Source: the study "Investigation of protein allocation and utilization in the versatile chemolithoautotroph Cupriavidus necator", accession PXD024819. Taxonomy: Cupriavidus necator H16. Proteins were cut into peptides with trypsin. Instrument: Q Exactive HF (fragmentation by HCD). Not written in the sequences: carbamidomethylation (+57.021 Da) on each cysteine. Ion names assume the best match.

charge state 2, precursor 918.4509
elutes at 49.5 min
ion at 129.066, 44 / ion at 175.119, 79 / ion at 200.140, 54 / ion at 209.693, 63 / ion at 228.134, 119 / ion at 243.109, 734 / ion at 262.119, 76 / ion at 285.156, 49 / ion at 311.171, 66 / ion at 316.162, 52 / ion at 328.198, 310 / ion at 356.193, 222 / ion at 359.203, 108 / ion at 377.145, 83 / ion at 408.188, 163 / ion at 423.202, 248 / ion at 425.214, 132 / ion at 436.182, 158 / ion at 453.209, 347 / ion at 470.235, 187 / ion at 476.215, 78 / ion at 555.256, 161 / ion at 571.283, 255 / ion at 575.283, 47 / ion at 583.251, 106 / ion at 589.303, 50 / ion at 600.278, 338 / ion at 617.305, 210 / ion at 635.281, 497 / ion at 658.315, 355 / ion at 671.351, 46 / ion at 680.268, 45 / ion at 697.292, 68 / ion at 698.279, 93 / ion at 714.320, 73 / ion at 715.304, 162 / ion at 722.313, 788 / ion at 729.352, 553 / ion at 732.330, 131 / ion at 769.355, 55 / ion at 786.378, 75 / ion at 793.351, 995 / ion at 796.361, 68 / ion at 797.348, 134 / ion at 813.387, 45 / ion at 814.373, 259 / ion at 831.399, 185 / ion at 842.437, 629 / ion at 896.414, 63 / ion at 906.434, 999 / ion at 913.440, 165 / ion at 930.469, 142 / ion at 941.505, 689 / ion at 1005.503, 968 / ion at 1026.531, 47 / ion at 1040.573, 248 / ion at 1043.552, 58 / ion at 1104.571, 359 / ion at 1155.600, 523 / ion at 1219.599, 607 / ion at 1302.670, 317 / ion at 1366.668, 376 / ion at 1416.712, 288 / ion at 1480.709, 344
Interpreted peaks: [(175.119, "y1"), (423.202, "y3"), (635.281, "y5"), (722.313, "y6"), (793.351, "y7"), (906.434, "y8"), (1005.503, "y9"), (1104.571, "y10"), (1219.599, "y11"), (1366.668, "y12"), (1480.709, "y13"), (129.066, "b2"), (243.109, "b3"), (356.193, "b4"), (470.235, "b5"), (617.305, "b6"), (732.330, "b7"), (831.399, "b8"), (930.469, "b9"), (1043.552, "b10"), (359.203, "y3-CH4SO"), (571.283, "y5-CH4SO"), (658.315, "y6-CH4SO"), (729.352, "y7-CH4SO"), (842.437, "y8-CH4SO"), (941.505, "y9-CH4SO"), (1040.573, "y10-CH4SO"), (1155.600, "y11-CH4SO"), (1302.670, "y12-CH4SO"), (1416.712, "y13-CH4SO"), (453.209, "b5-NH3"), (600.278, "b6-NH3"), (714.320, "b7-H2O"), (715.304, "b7-NH3"), (813.387, "b8-H2O"), (814.373, "b8-NH3"), (913.440, "b9-NH3"), (1026.531, "b10-NH3"), (328.198, "a4"), (200.140, "int(NL-CO)"), (228.134, "int(NL)"), (262.119, "int(NF)"), (285.156, "int(GNL)"), (377.145, "int(NFD)"), (476.215, "int(NFDV)")]
First choice: AGNLNFDVVIASPDTM[Oxidation]R - 0.99
Modified residues: oxidation on M16
Elemental formula: C78H126N22O27S
Precursor mass error: -0.6 ppm
Bonds covered: 13 of 16
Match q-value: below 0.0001
Taxon: Cupriavidus necator